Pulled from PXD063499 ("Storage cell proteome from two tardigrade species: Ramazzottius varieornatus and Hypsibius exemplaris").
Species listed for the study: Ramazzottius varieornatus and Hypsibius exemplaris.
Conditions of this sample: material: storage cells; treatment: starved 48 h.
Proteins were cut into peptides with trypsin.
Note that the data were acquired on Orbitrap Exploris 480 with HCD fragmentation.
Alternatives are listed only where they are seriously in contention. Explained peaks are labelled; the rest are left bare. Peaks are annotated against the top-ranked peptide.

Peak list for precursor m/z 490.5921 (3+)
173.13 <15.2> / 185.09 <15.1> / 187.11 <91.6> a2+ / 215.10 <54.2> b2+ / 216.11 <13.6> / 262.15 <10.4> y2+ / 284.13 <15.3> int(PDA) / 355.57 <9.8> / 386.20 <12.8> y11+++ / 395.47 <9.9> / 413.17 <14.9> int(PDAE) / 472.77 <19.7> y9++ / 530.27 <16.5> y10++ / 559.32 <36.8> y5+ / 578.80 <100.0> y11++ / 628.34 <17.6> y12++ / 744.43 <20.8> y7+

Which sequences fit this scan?
#1 DVVPDAEGKPVTSR: 0.99